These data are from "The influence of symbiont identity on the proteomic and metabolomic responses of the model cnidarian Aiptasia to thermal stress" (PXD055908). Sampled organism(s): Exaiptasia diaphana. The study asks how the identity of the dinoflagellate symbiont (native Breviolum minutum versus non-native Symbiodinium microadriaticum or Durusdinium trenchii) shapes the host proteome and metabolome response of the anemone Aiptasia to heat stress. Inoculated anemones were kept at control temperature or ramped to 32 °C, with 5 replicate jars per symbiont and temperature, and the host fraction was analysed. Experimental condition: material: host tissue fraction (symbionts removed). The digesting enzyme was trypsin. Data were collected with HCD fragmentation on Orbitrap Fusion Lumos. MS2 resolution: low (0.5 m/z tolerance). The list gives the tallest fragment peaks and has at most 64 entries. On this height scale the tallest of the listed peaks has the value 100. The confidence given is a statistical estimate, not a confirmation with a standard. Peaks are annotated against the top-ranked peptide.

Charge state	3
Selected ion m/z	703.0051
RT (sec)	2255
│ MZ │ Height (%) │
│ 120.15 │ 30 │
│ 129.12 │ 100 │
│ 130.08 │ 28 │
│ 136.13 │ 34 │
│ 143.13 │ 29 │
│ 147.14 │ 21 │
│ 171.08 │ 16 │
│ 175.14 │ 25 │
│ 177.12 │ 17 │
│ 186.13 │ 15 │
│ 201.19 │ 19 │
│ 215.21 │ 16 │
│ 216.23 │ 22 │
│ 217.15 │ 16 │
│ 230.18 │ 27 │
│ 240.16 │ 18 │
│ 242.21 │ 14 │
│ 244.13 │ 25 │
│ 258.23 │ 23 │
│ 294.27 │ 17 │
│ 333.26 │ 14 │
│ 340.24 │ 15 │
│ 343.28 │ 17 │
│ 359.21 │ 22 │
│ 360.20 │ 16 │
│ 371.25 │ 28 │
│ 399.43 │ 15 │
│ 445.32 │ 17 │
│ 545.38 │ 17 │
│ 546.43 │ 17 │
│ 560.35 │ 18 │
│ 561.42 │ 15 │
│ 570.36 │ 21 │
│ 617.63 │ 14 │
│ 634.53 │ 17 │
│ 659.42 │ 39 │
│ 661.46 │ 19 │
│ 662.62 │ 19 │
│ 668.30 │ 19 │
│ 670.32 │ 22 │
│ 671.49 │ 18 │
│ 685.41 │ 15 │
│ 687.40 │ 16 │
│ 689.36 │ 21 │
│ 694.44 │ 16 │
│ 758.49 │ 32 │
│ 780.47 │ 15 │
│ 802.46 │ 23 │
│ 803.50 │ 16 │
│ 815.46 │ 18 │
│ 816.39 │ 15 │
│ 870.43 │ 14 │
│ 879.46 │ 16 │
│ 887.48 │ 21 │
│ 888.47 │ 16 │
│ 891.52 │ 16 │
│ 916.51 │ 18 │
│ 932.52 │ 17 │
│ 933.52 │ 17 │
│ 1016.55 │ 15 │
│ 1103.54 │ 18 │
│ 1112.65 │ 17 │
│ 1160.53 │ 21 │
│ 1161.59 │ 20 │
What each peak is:
Y immonium: 136.13
y1: 175.14
y4++: 216.23
b2: 242.21
y5: 545.38
b5: 634.53
y6: 659.42
y7: 758.49
y8-NH3: 870.43
y8: 887.48
b7: 891.52
y9: 1016.55
y10: 1103.54
Rank 1: LKNDYEQLSEEVNNANAR (0.99)
Chemical formula: C87H139N27O34
Precursor error: -2.0 ppm
Cleavages seen: 11 of 17
From protein: Structural maintenance of chromosomes protein (A0A913Y6Y6)
Residues: 450-467
Protein's organism: Exaiptasia diaphana
Order not fixed by the main ion series: L1-K2, N3-Y5, E6-Q7, A15-A17